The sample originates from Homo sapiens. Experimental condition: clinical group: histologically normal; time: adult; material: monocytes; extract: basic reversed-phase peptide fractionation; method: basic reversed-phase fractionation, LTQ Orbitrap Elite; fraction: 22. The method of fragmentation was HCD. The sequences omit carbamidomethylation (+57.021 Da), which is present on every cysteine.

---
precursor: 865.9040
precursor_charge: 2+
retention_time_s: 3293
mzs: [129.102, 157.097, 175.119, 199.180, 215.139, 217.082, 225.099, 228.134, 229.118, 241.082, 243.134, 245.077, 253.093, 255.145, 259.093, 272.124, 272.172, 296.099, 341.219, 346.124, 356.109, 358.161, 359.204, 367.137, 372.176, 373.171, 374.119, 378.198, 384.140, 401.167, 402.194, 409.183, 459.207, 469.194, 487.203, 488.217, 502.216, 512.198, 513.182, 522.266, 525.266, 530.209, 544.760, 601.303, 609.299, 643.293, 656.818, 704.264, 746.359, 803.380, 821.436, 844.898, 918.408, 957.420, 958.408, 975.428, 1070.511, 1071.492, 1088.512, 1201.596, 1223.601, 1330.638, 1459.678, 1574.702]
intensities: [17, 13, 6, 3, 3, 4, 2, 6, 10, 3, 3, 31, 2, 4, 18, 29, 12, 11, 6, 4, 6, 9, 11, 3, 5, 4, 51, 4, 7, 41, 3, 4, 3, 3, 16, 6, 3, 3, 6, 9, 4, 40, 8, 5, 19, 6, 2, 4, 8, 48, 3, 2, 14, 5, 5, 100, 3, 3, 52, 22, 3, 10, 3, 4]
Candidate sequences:
1. (carb)-IDEELLGDGHSYSPR - 99%
Modified residues: carbamylation on the N-terminus | Formula: C73H111N21O28 | Monoisotopic mass: 1729.7907 Da | Intensity explained: 88% | Bond coverage: 14 of 14 | Source protein: Proteasome subunit beta type-4 (PSMB4, P28070) | Residues: 117-131 | Organism: Homo sapiens | Residues whose order the peaks leave open: none
Peak annotations: 129.102 (a1), 157.097 (b1), 175.119 (y1), 215.139 (internal EL-CO), 217.082 (internal DE-CO), 225.099 (internal HS), 241.082 (internal EE-H2O), 243.134 (internal EL), 245.077 (internal DE), 255.145 (y2-NH3), 259.093 (internal EE), 272.124 (b2), 272.172 (y2), 356.109 (internal DEE-H2O), 359.204 (y3), 367.137 (internal GDGH), 372.176 (internal EEL), 373.171 (a3), 374.119 (internal DEE), 401.167 (b3), 402.194 (y7++), 487.203 (internal DEEL), 488.217 (y9++), 502.216 (a4), 512.198 (b4-H2O), 522.266 (y4), 530.209 (b4), 544.760 (y10++), 601.303 (y11++), 609.299 (y5), 643.293 (b5), 656.818 (y12-H2O++), 746.359 (y6), 803.380 (y7), 918.408 (y8), 957.420 (y9-H2O), 958.408 (y9-NH3), 975.428 (y9), 1070.511 (y10-H2O), 1071.492 (y10-NH3), 1088.512 (y10), 1201.596 (y11), 1330.638 (y12), 1459.678 (y13), 1574.702 (y14)